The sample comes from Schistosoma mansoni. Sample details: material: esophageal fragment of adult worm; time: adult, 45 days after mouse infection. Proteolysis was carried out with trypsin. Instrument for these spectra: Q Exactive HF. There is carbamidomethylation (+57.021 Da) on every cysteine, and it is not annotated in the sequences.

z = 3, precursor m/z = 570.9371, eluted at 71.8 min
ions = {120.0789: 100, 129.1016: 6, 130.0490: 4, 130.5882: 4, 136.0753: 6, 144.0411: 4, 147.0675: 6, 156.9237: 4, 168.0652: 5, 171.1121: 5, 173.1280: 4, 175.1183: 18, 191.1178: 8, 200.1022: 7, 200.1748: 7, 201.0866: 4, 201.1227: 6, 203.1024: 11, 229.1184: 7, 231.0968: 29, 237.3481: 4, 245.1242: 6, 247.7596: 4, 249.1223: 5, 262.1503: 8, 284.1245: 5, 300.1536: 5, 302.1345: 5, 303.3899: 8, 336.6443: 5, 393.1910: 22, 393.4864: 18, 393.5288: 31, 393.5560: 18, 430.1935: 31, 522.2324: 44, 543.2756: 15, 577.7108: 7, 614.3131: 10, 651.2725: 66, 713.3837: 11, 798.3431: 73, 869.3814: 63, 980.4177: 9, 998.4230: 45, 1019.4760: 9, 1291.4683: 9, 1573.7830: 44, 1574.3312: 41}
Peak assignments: y1 +R at 175.1183; y2 +S at 262.1503; y3 +M at 393.1910; y4 +E at 522.2324; y5 +E at 651.2725; y6 +F at 798.3431; y7 +A at 869.3814; y8 +E at 998.4230; b2 +TE at 231.0968; b3 +A at 302.1345; b4 +Q at 430.1935; b5 +I at 543.2756; b6 +A at 614.3131; b7 +V at 713.3837; y2-NH3 at 245.1242; y8-H2O at 980.4177; b3-H2O at 284.1245; a2 at 203.1024; internal AV at 171.1121; internal AQ at 200.1022; internal EA at 201.0866; internal VE-CO at 201.1227; internal VE at 229.1184; internal AVE at 300.1536; Imm-F at 120.0789
Peptide call: TEAQIAVEAFEEMSR
Chance of being right: 99%
Modified residues: none; Chemical formula: C72H115N19O27S; Precursor error: -2.1 ppm; Matched intensity: 70%; Cleavages seen: 13 of 14; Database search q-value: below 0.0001; Source protein: F-ATPase delta subunit (C4QJA1); Location: 141-155; Organism: Schistosoma mansoni; Residues whose order the peaks leave open: T1-E2